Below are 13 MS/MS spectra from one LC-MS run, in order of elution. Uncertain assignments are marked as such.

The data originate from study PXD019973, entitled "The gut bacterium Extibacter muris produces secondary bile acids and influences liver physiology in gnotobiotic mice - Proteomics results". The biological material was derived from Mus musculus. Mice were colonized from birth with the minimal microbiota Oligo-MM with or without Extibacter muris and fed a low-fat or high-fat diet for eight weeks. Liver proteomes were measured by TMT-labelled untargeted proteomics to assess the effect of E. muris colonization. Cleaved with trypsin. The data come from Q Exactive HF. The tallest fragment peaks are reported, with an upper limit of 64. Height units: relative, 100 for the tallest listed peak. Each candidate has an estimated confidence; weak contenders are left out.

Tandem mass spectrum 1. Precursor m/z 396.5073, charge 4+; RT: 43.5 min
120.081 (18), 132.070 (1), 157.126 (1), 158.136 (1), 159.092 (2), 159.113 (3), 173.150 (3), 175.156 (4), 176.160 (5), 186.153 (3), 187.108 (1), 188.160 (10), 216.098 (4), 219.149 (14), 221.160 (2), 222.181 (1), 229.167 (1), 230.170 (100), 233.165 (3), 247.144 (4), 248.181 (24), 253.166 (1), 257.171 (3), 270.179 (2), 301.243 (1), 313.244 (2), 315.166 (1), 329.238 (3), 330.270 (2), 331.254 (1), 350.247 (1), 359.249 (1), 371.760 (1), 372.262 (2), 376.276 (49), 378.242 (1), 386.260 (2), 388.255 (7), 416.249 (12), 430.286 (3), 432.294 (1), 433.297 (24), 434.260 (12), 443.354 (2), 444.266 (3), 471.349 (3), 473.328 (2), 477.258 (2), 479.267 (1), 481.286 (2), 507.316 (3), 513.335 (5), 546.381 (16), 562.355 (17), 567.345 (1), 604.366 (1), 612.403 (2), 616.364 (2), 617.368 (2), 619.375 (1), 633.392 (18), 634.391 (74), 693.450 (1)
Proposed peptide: K[+229.1629]LSVSQVVHK[+229.1629] 0.30
Ion assignments:
* 376.276 = y1+
* 513.335 = y2+
* 257.171 = y2++
* 612.403 = y3+
* 471.349 = b2+
* 604.366 = b9++
* 359.249 = y1-NH3+
* 330.270 = a1+
* 443.354 = a2+
* 230.170 = intact tag

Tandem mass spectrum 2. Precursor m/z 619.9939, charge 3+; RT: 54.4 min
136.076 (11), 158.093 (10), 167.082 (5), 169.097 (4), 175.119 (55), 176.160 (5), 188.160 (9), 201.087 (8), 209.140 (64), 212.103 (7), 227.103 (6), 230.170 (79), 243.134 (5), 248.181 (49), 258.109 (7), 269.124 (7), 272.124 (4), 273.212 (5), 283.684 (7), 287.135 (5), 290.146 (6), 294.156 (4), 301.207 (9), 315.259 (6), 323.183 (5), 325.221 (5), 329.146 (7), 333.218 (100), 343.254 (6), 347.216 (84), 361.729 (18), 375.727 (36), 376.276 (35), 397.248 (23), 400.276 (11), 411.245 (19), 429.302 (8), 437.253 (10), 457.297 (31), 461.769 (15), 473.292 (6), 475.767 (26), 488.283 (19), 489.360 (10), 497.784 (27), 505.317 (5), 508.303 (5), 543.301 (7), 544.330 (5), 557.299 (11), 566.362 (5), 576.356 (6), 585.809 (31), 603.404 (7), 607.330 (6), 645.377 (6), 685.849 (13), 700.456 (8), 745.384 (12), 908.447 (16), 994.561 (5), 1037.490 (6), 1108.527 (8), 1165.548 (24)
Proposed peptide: [+229.1629]-IGGHRAEYGAEALER 0.75
Ion assignments:
* 175.119 = y1+
* 488.283 = y4+
* 745.384 = y7+
* 908.447 = y8+
* 1037.490 = y9+
* 1108.527 = y10+
* 343.254 = b1+
* 400.276 = b2+
* 457.297 = b3+
* 557.299 = b8++
* 585.809 = b9++
* 685.849 = b11++
* 158.093 = y1-NH3+
* 287.135 = y2-NH3+
* 315.259 = a1+
* 429.302 = a3+
* 258.109 = int. GAE
* 272.124 = int. AEA
* 329.146 = int. GAEA
* 136.076 = imm. Y
* 230.170 = intact tag

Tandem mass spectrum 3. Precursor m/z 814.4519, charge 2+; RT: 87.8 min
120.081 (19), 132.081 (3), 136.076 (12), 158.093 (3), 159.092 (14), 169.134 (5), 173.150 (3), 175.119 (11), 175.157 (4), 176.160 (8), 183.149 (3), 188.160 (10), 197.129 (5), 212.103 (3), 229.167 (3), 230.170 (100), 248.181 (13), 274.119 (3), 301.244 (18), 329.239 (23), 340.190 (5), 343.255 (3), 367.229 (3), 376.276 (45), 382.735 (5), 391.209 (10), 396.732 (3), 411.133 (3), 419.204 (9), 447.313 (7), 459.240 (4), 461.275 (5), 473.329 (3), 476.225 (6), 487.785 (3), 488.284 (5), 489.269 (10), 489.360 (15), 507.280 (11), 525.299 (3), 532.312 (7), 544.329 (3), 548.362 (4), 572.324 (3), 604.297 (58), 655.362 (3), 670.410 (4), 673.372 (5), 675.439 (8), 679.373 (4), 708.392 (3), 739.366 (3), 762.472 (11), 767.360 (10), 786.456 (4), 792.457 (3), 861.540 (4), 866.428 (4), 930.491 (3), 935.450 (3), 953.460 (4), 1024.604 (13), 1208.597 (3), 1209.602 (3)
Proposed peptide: [+229.1629]-VC[+57.0215]N[+0.9840]YVSWIK[+229.1629] 0.99
Mass error: +2.9 ppm
Ion assignments:
* 376.276 = y1+
* 489.360 = y2+
* 675.439 = y3+
* 762.472 = y4+
* 861.540 = y5+
* 1024.604 = y6+
* 329.239 = b1+
* 489.269 = b2+
* 604.297 = b3+
* 767.360 = b4+
* 866.428 = b5+
* 953.460 = b6+
* 935.450 = b6-H2O+
* 301.244 = a1+
* 461.275 = a2+
* 739.366 = a4+
* 274.119 = int. SW
* 136.076 = imm. Y
* 159.092 = imm. W
* 230.170 = intact tag

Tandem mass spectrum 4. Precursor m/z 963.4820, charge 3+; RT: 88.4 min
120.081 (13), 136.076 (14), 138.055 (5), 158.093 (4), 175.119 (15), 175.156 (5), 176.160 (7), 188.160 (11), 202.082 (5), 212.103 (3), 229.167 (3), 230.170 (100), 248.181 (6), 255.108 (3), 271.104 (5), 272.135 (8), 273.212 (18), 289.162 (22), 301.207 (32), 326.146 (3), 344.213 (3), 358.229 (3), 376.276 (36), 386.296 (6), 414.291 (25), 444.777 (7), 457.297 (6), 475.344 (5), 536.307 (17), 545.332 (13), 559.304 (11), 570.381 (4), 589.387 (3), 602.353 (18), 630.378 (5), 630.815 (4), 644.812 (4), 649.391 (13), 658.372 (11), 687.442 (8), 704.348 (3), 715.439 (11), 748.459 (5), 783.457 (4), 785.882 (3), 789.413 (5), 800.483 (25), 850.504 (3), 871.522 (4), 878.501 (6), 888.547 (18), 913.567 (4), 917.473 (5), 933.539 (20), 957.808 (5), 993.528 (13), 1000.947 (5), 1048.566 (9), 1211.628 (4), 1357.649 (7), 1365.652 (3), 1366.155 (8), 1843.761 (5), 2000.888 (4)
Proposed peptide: [+229.1629]-AGSNVMQTFTFYASEDK[+229.1629]LENR plus a sodium ion in place of a proton (+21.982 Da), site not determined 0.40
Ion assignments:
* 175.119 = y1+
* 289.162 = y2+
* 888.547 = y5+
* 444.777 = y5++
* 301.207 = b1+
* 358.229 = b2+
* 559.304 = b4+
* 658.372 = b5+
* 789.413 = b6+
* 917.473 = b7+
* 2000.888 = b16+
* 158.093 = y1-NH3+
* 272.135 = y2-NH3+
* 871.522 = y5-NH3+
* 273.212 = a1+
* 630.378 = a5+
* 957.808 = prec-NH3+++
* 120.081 = imm. F
* 136.076 = imm. Y
* 230.170 = intact tag

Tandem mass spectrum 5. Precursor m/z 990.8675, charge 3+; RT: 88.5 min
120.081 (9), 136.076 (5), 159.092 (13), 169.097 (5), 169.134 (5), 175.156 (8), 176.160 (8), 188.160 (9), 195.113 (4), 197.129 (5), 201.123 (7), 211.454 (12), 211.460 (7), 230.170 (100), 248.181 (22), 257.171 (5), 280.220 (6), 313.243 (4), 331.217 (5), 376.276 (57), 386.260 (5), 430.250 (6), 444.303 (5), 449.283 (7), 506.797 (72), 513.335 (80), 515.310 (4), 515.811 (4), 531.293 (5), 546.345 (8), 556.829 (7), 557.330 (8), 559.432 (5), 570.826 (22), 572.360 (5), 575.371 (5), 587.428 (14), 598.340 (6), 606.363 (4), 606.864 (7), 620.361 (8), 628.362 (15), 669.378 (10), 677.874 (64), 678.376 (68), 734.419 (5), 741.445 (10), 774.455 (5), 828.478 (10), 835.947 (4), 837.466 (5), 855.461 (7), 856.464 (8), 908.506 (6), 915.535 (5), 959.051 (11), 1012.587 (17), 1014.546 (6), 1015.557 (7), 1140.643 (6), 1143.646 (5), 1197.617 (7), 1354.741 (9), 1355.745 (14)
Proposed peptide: [+229.1629]-K[+229.1629]YFDQVDISNGLDWSLDHK[+229.1629] isolated at M+3 0.85; alternatively [+229.1629]-K[+229.1629]YFDQVDISN[+0.9840]GLDWSLDHK[+229.1629] isolated at M+2 0.15
Ion assignments (best match):
* 376.276 = y1+
* 513.335 = y2+
* 257.171 = y2++
* 628.362 = y3+
* 741.445 = y4+
* 828.478 = y5+
* 587.428 = b1+
* 449.283 = b3++
* 1012.587 = b4+
* 506.797 = b4++
* 1140.643 = b5+
* 570.826 = b5++
* 620.361 = b6++
* 1354.741 = b7+
* 677.874 = b7++
* 734.419 = b8++
* 559.432 = a1+
* 201.123 = int. IS
* 120.081 = imm. F
* 136.076 = imm. Y
* 159.092 = imm. W
* 230.170 = intact tag
* 678.376 = b7++ isotope
* 1355.745 = b7+ isotope

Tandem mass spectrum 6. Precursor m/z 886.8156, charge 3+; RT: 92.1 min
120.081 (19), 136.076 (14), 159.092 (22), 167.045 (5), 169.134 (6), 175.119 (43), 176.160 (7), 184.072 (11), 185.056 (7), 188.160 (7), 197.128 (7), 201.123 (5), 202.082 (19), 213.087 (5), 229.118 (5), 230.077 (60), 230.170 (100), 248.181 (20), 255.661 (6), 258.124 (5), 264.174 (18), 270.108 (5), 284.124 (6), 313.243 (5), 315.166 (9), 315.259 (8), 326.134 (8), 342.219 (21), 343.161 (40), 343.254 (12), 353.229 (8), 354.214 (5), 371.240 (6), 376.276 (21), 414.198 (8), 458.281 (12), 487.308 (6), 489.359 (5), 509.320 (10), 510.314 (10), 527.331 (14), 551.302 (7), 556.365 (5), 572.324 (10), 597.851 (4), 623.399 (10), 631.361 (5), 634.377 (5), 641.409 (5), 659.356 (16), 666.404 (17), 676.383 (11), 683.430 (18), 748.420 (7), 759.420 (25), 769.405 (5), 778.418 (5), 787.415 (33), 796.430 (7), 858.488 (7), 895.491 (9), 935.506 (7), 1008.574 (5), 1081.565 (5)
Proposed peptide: NDIAWNFEK[+229.1629]FLVGPDGVPVRR 0.90
Mass error: -1.2 ppm
Ion assignments:
* 175.119 = y1+
* 264.174 = y4++
* 683.430 = y6+
* 342.219 = y6++
* 230.077 = b2+
* 343.161 = b3+
* 414.198 = b4+
* 510.314 = y4-NH3+
* 255.661 = y4-NH3++
* 666.404 = y6-NH3+
* 935.506 = y9-NH3+
* 326.134 = b3-NH3+
* 202.082 = a2+
* 315.166 = a3+
* 270.108 = int. GPD
* 353.229 = int. PVR
* 634.377 = int. FEK[+229.1629]
* 748.420 = int. NFEK[+229.1629]
* 120.081 = imm. F
* 159.092 = imm. W
* 230.170 = intact tag

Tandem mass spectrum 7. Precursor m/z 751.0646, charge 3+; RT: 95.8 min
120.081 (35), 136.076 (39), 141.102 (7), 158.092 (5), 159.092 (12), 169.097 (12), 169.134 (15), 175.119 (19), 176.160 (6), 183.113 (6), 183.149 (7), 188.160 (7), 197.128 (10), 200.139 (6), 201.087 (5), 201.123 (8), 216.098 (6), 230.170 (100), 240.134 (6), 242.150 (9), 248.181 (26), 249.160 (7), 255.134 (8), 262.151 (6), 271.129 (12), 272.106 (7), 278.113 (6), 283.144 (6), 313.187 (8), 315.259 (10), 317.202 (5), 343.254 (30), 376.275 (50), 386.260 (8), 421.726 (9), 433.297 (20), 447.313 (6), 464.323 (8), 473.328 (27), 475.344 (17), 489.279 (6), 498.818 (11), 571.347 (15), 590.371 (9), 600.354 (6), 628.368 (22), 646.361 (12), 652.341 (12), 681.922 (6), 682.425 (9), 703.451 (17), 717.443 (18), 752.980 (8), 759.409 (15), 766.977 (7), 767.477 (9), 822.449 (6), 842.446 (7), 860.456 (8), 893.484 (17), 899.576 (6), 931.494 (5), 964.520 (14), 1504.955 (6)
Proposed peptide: [+229.1629]-LPMGMTAENLAAK[+42.0106]YNISR 0.90
Mass error: +0.7 ppm
Ion assignments:
* 175.119 = y1+
* 262.151 = y2+
* 489.279 = y4+
* 652.341 = y5+
* 822.449 = y6+
* 893.484 = y7+
* 964.520 = y8+
* 343.254 = b1+
* 571.347 = b3+
* 628.368 = b4+
* 759.409 = b5+
* 860.456 = b6+
* 931.494 = b7+
* 158.092 = y1-NH3+
* 842.446 = b6-H2O+
* 315.259 = a1+
* 313.187 = int. AAK[+42.0106]
* 136.076 = imm. Y
* 230.170 = intact tag

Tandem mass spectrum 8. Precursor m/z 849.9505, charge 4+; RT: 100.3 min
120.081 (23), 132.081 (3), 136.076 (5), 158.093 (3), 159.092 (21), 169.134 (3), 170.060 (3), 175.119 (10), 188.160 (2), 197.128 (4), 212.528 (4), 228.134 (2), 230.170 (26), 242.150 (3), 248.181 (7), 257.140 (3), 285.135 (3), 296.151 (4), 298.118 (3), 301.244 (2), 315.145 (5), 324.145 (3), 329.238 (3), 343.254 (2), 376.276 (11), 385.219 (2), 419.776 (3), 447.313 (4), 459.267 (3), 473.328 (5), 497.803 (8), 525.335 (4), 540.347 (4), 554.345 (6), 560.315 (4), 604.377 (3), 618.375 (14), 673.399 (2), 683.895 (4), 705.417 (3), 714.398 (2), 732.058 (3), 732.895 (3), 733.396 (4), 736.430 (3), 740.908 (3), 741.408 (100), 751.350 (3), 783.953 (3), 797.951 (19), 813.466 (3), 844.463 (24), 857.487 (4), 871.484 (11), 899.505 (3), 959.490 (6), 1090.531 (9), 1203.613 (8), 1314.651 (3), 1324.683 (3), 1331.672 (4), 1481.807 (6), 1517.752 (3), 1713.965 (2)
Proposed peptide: [+229.1629]-VGRPNLQLQMDIFHWQIMDGNLTGNIR isolated at M+1 0.99
Ion assignments:
* 175.119 = y1+
* 459.267 = y4+
* 560.315 = y5+
* 673.399 = y6+
* 844.463 = y8+
* 959.490 = y9+
* 1090.531 = y10+
* 1203.613 = y11+
* 1331.672 = y12+
* 1517.752 = y13+
* 329.238 = b1+
* 497.803 = b7++
* 554.345 = b8++
* 618.375 = b9++
* 683.895 = b10++
* 1481.807 = b11+
* 741.408 = b11++
* 797.951 = b12++
* 871.484 = b13++
* 158.093 = y1-NH3+
* 385.219 = y3-NH3+
* 1314.651 = y12-NH3+
* 525.335 = b3-NH3+
* 736.430 = b5-NH3+
* 732.895 = b11-NH3++
* 301.244 = a1+
* 228.134 = int. NL
* 242.150 = int. LQ
* 257.140 = int. FH-CO
* 285.135 = int. FH
* 296.151 = int. HW-CO
* 315.145 = int. WQ
* 324.145 = int. HW
* 120.081 = imm. F
* 159.092 = imm. W
* 230.170 = intact tag
* 733.396 = b11-NH3++ isotope

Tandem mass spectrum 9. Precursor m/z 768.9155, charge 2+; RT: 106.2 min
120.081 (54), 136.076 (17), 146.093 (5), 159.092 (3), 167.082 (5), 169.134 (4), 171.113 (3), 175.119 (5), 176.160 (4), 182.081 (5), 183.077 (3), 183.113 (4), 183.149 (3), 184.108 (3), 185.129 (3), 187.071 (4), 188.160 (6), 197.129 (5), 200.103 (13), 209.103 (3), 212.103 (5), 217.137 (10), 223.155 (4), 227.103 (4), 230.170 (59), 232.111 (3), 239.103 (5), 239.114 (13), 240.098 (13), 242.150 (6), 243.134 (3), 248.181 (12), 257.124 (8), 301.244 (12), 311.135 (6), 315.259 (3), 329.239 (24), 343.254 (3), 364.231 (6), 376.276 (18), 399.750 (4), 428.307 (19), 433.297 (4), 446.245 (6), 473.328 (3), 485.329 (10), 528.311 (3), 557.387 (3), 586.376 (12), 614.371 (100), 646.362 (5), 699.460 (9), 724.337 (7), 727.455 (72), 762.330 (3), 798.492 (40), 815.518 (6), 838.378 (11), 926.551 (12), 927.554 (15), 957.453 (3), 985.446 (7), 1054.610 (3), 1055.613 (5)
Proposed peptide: [+229.1629]-VVGELAQQMIGY 0.99
Mass error: -3.6 ppm
Ion assignments:
* 182.081 = y1+
* 239.103 = y2+
* 329.239 = b1+
* 428.307 = b2+
* 485.329 = b3+
* 614.371 = b4+
* 727.455 = b5+
* 798.492 = b6+
* 926.551 = b7+
* 1054.610 = b8+
* 301.244 = a1+
* 586.376 = a4+
* 699.460 = a5+
* 171.113 = int. IG
* 185.129 = int. LA
* 187.071 = int. GE
* 200.103 = int. AQ
* 243.134 = int. EL
* 257.124 = int. QQ
* 136.076 = imm. Y
* 230.170 = intact tag

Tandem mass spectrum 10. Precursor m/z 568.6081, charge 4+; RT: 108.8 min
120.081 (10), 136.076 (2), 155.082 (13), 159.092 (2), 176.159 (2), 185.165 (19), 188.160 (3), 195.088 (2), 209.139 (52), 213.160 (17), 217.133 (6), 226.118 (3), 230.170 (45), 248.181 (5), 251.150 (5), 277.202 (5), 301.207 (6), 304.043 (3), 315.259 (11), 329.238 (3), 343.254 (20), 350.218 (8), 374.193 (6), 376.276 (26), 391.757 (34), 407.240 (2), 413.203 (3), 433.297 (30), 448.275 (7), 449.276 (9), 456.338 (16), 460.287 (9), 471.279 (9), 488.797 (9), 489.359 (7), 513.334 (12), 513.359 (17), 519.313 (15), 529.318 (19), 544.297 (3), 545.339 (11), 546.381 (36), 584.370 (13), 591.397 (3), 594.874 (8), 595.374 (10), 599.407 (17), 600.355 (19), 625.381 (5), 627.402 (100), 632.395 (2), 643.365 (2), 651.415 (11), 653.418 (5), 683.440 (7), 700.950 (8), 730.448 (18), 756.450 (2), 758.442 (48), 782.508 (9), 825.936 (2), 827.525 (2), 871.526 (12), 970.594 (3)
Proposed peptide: [+229.1629]-LLGNMIVIVLRHHLGK[+229.1629] 0.75
Ion assignments:
* 376.276 = y1+
* 433.297 = y2+
* 546.381 = y3+
* 683.440 = y4+
* 545.339 = y7++
* 594.874 = y8++
* 651.415 = y9++
* 700.950 = y10++
* 343.254 = b1+
* 456.338 = b2+
* 513.359 = b3+
* 627.402 = b4+
* 758.442 = b5+
* 871.526 = b6+
* 970.594 = b7+
* 315.259 = a1+
* 599.407 = a4+
* 730.448 = a5+
* 185.165 = int. IV-CO
* 213.160 = int. IV
* 251.150 = int. HL
* 230.170 = intact tag
* 595.374 = y8++ isotope

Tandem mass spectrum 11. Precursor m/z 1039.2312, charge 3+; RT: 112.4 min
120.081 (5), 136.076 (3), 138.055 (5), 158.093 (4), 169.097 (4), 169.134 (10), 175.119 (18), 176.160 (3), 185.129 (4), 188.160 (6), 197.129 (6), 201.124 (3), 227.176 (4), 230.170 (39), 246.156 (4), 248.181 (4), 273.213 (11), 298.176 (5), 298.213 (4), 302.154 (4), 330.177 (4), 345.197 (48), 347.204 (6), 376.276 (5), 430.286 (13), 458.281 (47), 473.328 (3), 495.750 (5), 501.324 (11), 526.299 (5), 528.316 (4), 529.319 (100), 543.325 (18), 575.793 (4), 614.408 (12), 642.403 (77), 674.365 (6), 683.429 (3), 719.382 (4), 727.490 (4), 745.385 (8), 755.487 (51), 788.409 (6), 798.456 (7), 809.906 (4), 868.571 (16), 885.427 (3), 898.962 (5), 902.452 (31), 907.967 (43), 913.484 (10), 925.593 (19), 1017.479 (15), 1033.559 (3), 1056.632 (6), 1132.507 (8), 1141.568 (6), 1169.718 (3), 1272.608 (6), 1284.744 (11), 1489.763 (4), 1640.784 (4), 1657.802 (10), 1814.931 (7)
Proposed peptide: [+229.1629]-DLAILLGM[+15.9949]LDPVEK[+229.1629]DDNNMPVTAR isolated at M+1 0.55; alternatively [+229.1629]-DLAILLGMLDP[+15.9949]VEK[+229.1629]DDNNMPVTAR isolated at M+1 0.40
Ion assignments (best match):
* 175.119 = y1+
* 246.156 = y2+
* 347.204 = y3+
* 543.325 = y5+
* 674.365 = y6+
* 788.409 = y7+
* 902.452 = y8+
* 1017.479 = y9+
* 1132.507 = y10+
* 1489.763 = y11+
* 745.385 = y11++
* 809.906 = y12++
* 1814.931 = y14+
* 907.967 = y14++
* 345.197 = b1+
* 458.281 = b2+
* 529.319 = b3+
* 642.403 = b4+
* 755.487 = b5+
* 868.571 = b6+
* 925.593 = b7+
* 158.093 = y1-NH3+
* 330.177 = y3-NH3+
* 526.299 = y5-NH3+
* 885.427 = y8-NH3+
* 898.962 = y14-H2O++
* 430.286 = a2+
* 501.324 = a3+
* 614.408 = a4+
* 727.490 = a5+
* 169.134 = int. PV-CO
* 185.129 = int. LA
* 197.129 = int. PV
* 201.124 = int. VT
* 227.176 = int. IL
* 298.176 = int. PVT
* 298.213 = int. LAI
* 683.429 = int. PVEK[+229.1629]
* 798.456 = int. PVEK[+229.1629]D
* 913.484 = int. PVEK[+229.1629]DD
* 230.170 = intact tag

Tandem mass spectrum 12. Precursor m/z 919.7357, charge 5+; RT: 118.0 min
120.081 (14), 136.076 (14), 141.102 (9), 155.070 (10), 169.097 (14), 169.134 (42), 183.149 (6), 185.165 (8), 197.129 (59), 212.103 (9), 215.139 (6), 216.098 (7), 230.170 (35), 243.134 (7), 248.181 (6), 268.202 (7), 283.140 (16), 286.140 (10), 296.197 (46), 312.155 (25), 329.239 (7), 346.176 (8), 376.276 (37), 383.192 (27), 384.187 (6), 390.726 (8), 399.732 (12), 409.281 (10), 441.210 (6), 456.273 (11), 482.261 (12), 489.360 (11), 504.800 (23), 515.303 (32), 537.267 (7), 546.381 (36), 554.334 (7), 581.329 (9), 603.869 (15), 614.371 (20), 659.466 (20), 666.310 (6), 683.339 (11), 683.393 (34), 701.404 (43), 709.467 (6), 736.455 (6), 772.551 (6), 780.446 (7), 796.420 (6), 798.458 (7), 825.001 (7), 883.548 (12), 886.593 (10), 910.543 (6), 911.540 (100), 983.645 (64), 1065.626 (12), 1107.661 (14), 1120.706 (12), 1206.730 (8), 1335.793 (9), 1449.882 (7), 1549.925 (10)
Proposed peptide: [+229.1629]-VADVSPIPVVLYSVPANTGLELPVDAVVTLSQHPNIIGLK[+229.1629] isolated at M+1 0.95
Ion assignments:
* 376.276 = y1+
* 489.360 = y2+
* 546.381 = y3+
* 659.466 = y4+
* 772.551 = y5+
* 886.593 = y6+
* 983.645 = y7+
* 1120.706 = y8+
* 1335.793 = y10+
* 1549.925 = y12+
* 825.001 = y13++
* 1065.626 = y18++
* 329.239 = b1+
* 515.303 = b3+
* 614.371 = b4+
* 701.404 = b5+
* 798.458 = b6+
* 911.540 = b7+
* 1107.661 = b9+
* 1206.730 = b10+
* 683.393 = b5-H2O+
* 780.446 = b6-H2O+
* 883.548 = a7+
* 141.102 = int. PA-CO
* 169.097 = int. PA
* 169.134 = int. PV-CO
* 197.129 = int. PV
* 212.103 = int. PN
* 215.139 = int. TL
* 216.098 = int. NT
* 243.134 = int. LE
* 283.140 = int. PAN
* 286.140 = int. ADV
* 296.197 = int. PVV
* 312.155 = int. PVD
* 383.192 = int. PVDA
* 384.187 = int. PANT
* 409.281 = int. IPVV
* 441.210 = int. PANTG
* 482.261 = int. PVDAV
* 581.329 = int. PVDAVV
* 136.076 = imm. Y
* 230.170 = intact tag

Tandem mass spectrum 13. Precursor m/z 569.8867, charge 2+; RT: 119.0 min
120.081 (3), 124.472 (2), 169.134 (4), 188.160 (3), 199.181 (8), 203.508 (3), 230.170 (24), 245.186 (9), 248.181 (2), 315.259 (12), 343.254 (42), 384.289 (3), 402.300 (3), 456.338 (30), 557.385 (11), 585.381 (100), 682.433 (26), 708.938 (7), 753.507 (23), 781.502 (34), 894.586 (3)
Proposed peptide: [+229.1629]-LLEPVLLL 0.99
Mass error: +1.1 ppm
Ion assignments:
* 245.186 = y2+
* 343.254 = b1+
* 456.338 = b2+
* 585.381 = b3+
* 682.433 = b4+
* 781.502 = b5+
* 894.586 = b6+
* 315.259 = a1+
* 557.385 = a3+
* 753.507 = a5+
* 230.170 = intact tag